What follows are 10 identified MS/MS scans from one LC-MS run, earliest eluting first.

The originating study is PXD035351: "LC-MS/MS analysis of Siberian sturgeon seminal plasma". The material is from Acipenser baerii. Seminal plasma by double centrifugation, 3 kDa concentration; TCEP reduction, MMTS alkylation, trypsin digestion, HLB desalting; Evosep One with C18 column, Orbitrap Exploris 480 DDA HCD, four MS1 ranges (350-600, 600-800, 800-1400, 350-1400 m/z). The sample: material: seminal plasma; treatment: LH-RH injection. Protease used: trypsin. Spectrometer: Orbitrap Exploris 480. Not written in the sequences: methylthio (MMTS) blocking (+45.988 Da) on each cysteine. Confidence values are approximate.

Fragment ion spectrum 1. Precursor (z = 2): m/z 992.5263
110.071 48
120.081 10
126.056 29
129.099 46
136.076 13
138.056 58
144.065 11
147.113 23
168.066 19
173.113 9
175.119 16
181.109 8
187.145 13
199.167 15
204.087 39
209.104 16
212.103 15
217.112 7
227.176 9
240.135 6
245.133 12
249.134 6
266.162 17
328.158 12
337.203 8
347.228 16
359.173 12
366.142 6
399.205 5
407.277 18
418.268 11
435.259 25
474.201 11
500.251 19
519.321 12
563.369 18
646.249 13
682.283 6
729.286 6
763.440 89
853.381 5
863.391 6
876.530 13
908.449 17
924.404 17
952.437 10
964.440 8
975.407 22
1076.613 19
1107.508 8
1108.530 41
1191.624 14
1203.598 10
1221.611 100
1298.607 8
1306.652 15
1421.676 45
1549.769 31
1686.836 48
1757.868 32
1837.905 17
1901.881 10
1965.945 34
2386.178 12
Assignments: {"147.113": "y_1", "347.228": "y_3", "418.268": "y_4", "519.321": "y_5", "763.440": "y_7", "876.530": "y_8", "1076.613": "y_10", "1191.624": "y_11", "1306.652": "y_12", "1421.676": "y_13", "1549.769": "y_14", "1686.836": "y_15", "1757.868": "y_16", "227.176": "b_2", "563.369": "b_5", "908.449": "b_8", "1108.530": "b_10", "1221.611": "b_11", "1837.905": "b_17", "1203.598": "b_11-H2O", "181.109": "AH-CO internal", "209.104": "AH internal", "266.162": "HK internal", "110.071": "Imm-H", "120.081": "Imm-F"}
Likeliest peptide: LIAHKDDDAEIPFTATVK (99%)
Theoretical neutral mass: 1983.0313 Da | Cleavages seen: 13 of 17 | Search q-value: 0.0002 | Protein match: Uncharacterized protein (AOXY_G31627, A0AAD8FQP9)

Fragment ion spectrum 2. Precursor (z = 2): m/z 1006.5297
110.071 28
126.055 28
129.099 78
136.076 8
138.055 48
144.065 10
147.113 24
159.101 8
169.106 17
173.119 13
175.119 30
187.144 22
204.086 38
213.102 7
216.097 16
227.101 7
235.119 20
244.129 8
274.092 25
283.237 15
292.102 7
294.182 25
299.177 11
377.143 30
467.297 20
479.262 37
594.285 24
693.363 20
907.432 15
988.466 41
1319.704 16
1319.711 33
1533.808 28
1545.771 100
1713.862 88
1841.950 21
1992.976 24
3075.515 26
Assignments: {"147.113": "y_1", "294.182": "y_2", "479.262": "y_4", "594.285": "y_5", "693.363": "y_6", "1545.771": "y_14", "1713.862": "y_16", "1841.950": "y_17", "467.297": "b_5", "1319.711": "b_13", "1533.808": "b_15", "235.119": "PH internal", "244.129": "ATA internal", "110.071": "Imm-H"}
Likeliest peptide: IGKPAPHFEATAVVDGQFK (90%)
Theoretical neutral mass: 2011.0527 Da | Cleavages seen: 8 of 18 | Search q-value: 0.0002 | Protein match: Peroxiredoxin-2 (EOD39_16811, A0A444V508)

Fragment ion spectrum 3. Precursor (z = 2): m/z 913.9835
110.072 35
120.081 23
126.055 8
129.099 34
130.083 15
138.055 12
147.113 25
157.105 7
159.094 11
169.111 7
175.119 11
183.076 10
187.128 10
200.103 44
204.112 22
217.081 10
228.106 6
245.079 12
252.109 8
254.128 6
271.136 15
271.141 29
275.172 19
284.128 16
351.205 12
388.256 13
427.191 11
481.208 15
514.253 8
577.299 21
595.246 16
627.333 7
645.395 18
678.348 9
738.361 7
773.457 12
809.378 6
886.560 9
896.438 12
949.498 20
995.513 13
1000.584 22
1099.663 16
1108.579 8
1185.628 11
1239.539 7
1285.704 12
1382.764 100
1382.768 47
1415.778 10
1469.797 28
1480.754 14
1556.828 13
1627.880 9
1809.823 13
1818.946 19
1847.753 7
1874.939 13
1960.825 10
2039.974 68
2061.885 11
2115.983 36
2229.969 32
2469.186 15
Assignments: {"147.113": "y_1", "275.172": "y_3", "388.256": "y_4", "645.395": "y_7", "773.457": "y_8", "1000.584": "y_10", "1285.704": "y_13", "1382.764": "y_14", "1469.797": "y_15", "1556.828": "y_16", "1627.880": "y_17", "200.103": "b_2", "271.141": "b_3", "183.076": "b_2-NH3", "427.191": "b_5-H2O", "809.378": "b_9-H2O"}
Likeliest peptide: AQASSPGEVNLQSGIIAGK (99%)
Theoretical neutral mass: 1825.9534 Da | Cleavages seen: 11 of 18 | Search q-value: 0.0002

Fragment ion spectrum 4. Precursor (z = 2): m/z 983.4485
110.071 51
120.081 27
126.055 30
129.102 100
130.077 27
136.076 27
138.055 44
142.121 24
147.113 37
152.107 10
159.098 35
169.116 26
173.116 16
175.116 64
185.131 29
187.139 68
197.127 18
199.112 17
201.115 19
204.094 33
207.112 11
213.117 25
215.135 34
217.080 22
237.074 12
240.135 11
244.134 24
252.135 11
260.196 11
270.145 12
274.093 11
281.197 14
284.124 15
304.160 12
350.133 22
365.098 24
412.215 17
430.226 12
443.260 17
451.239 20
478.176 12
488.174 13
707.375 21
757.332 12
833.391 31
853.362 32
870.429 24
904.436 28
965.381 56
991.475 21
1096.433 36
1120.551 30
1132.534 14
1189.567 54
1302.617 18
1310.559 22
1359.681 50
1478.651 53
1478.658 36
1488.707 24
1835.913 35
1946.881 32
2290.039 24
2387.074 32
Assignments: {"147.113": "y_1", "833.391": "y_8", "904.436": "y_9", "1132.534": "y_11", "1189.567": "y_12", "1359.681": "y_14", "1488.707": "y_15", "365.098": "b_3", "478.176": "b_4", "129.102": "y_1-H2O"}
Likeliest peptide: SCQLEGLGEVAGEEKAGDK (90%)
Theoretical neutral mass: 1964.8819 Da | Cleavages seen: 8 of 18 | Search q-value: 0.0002 | Protein match: Riboflavin-binding protein (EOD39_6536, A0A444U9V3)

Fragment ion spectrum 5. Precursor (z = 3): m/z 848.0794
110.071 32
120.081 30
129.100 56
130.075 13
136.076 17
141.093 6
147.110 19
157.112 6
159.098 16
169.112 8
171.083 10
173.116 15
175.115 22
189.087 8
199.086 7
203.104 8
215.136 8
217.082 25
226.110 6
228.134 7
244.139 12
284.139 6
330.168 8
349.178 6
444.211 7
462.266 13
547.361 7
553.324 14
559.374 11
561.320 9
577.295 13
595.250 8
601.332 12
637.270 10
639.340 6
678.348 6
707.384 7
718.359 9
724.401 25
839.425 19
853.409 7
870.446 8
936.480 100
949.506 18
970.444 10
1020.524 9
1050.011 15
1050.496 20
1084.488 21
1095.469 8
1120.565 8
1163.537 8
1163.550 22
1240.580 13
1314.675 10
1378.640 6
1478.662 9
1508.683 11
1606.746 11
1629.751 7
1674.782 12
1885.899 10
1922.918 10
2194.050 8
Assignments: {"349.178": "y_3", "462.266": "y_4", "724.401": "y_6", "839.425": "y_7", "936.480": "y_8", "1508.683": "y_14", "1050.011": "y_19^2", "1163.550": "y_21^2", "217.082": "b_2", "330.168": "b_3", "444.211": "b_4", "1378.640": "b_13", "1606.746": "b_15", "2194.050": "b_20", "244.139": "y_2-H2O", "707.384": "y_6-NH3", "189.087": "a_2", "110.071": "Imm-H", "136.076": "Imm-Y"}
Likeliest peptide: TDLNPDHLKGGDDLDPDYVLSSR (90%)
Theoretical neutral mass: 2541.1983 Da | Cleavages seen: 10 of 22 | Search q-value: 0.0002 | Protein match: creatine kinase (CKB, A0AAD8CGR3)

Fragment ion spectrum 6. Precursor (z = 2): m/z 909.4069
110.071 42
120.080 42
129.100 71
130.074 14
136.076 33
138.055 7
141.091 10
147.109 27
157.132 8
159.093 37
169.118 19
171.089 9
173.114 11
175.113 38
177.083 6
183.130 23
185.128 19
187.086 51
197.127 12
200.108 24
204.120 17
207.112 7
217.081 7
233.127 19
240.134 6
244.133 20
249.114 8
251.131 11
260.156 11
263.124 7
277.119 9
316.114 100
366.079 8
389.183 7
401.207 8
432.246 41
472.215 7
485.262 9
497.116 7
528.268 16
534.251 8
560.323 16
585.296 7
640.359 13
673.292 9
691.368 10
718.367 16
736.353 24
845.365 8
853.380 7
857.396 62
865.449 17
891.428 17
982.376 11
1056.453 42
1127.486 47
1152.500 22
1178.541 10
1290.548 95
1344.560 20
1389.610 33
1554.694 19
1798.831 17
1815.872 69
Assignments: {"432.246": "y_4", "691.368": "y_6", "1056.453": "y_9", "1127.486": "y_10", "1290.548": "y_11", "1389.610": "y_12", "316.114": "b_3", "528.268": "b_5", "366.079": "SCE internal", "389.183": "EMK internal", "497.116": "SCEM internal", "136.076": "Imm-Y"}
Likeliest peptide: DAELVYASCEMKPSTK (90%)
Theoretical neutral mass: 1816.8045 Da | Cleavages seen: 7 of 15 | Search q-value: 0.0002 | Protein match: Superoxide dismutase [Cu-Zn] (EOD39_1855, A0A444U721)

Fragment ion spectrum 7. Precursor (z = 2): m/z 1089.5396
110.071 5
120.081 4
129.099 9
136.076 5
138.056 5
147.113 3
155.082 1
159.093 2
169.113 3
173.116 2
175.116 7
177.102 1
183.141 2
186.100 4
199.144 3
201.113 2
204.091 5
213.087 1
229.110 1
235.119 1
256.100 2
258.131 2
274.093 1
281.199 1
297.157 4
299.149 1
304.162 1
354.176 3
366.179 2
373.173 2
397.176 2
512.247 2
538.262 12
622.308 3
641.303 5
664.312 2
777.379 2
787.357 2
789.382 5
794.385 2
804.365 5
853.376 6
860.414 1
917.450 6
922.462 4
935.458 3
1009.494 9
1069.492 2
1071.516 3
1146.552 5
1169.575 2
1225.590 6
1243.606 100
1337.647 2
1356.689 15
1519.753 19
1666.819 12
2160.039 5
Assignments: {"304.162": "y_2", "538.262": "y_4", "922.462": "y_8", "1009.494": "y_9", "1146.552": "y_10", "1243.606": "y_11", "622.308": "y_11^2", "1356.689": "y_12", "1519.753": "y_13", "1666.819": "y_14", "512.247": "b_6", "935.458": "b_9", "1169.575": "b_11", "1225.590": "y_11-H2O", "366.179": "b_5-H2O", "641.303": "b_7-H2O", "804.365": "b_8-H2O", "917.450": "b_9-H2O", "155.082": "GP internal", "235.119": "PH internal", "297.157": "PAQ internal", "354.176": "GPAQ internal", "373.173": "AVDS internal", "110.071": "Imm-H", "120.081": "Imm-F", "136.076": "Imm-Y"}
Likeliest peptide: GTGPAQFYIPHSVAVDSFER (99%)
Theoretical neutral mass: 2177.0542 Da | Cleavages seen: 9 of 19 | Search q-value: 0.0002

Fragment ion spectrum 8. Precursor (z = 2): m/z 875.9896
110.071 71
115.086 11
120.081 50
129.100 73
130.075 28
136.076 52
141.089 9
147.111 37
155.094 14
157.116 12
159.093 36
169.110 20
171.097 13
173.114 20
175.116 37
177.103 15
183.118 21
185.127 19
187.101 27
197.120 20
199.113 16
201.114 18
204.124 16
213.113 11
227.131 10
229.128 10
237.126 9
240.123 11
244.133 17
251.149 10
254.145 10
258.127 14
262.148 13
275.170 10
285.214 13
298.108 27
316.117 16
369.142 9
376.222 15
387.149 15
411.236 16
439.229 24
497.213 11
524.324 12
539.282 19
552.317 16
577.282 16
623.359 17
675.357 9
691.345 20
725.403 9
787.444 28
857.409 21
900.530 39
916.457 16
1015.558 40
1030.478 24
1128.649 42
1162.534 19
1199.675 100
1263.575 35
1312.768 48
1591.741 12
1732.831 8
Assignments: {"175.116": "y_1", "787.444": "y_7", "900.530": "y_8", "1015.558": "y_9", "1128.649": "y_10", "1199.675": "y_11", "1312.768": "y_12", "725.403": "y_13^2", "439.229": "b_4", "552.317": "b_5", "623.359": "b_6", "411.236": "a_4", "524.324": "a_5", "110.071": "Imm-H"}
Likeliest peptide: LTSHLALDLGSLNIQR (99%)
Theoretical neutral mass: 1749.9737 Da | Cleavages seen: 8 of 15 | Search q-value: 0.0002 | Protein match: Myeloperoxidase-like (MPO, A0AAD8CM73)
Further peaks fit a co-eluting peptide: EADAVTMDGGYVYTAGK, 2+, precursor 874.39. Ions: y_3 275.170, b_3 316.117, y_4 376.222, y_5 539.282

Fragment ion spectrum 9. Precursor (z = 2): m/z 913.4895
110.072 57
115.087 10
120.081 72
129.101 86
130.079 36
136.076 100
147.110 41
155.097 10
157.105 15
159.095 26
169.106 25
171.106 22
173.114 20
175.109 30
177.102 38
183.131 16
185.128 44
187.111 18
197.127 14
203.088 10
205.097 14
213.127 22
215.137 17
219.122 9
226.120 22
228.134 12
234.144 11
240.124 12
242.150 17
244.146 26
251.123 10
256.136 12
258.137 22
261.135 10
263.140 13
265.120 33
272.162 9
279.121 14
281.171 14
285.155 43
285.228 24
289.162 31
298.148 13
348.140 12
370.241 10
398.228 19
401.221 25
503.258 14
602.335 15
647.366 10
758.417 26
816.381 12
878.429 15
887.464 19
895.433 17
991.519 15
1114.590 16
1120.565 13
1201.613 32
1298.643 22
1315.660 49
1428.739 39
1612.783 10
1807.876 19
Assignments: {"289.162": "y_2", "503.258": "y_4", "602.335": "y_5", "758.417": "y_7", "887.464": "y_8", "1114.590": "y_10", "1201.613": "y_11", "1315.660": "y_12", "1428.739": "y_13", "285.155": "b_3", "1298.643": "y_12-NH3"}
Likeliest peptide: GINILNSNLEGVVVDNR (99%)
Theoretical neutral mass: 1824.9694 Da | Cleavages seen: 10 of 16 | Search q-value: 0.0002 | Protein match: Complement component C8 beta chain (C8B, A0AAD8G1G0)

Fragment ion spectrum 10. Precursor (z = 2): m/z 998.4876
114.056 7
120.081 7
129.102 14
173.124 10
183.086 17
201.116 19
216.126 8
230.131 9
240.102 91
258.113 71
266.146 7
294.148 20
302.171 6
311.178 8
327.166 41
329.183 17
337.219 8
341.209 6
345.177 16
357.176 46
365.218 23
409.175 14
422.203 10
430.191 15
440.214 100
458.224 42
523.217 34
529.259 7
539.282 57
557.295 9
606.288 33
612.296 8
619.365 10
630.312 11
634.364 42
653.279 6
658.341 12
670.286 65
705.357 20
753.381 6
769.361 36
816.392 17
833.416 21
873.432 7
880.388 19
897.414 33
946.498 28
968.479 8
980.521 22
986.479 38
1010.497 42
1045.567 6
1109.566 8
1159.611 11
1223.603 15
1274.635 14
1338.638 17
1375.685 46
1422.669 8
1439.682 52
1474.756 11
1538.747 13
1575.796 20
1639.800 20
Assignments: {"294.148": "y_2", "409.175": "y_3", "523.217": "y_4", "670.286": "y_5", "769.361": "y_6", "897.414": "y_7", "1010.497": "y_8", "1109.566": "y_9", "1223.603": "y_10", "1338.638": "y_11", "1439.682": "y_12", "1538.747": "y_13", "1639.800": "y_14", "114.056": "b_1", "357.176": "b_4", "458.224": "b_5", "557.295": "b_6", "658.341": "b_7", "986.479": "b_10", "129.102": "y_1-H2O", "345.177": "y_3-CH4SO", "606.288": "y_5-CH4SO", "705.357": "y_6-CH4SO", "833.416": "y_7-CH4SO", "880.388": "y_7-NH3", "946.498": "y_8-CH4SO", "1045.567": "y_9-CH4SO", "1159.611": "y_10-CH4SO", "1274.635": "y_11-CH4SO", "1375.685": "y_12-CH4SO", "1422.669": "y_12-NH3", "1474.756": "y_13-CH4SO", "1575.796": "y_14-CH4SO", "440.214": "b_5-H2O", "539.282": "b_6-H2O", "329.183": "a_4", "302.171": "TVT internal", "430.191": "VTDN internal", "120.081": "Imm-F"}
Likeliest peptide: (ac)-ASGVTVTDNVIQVFNDM(ox)K (99%)
Theoretical neutral mass: 1994.9619 Da | Cleavages seen: 14 of 17 | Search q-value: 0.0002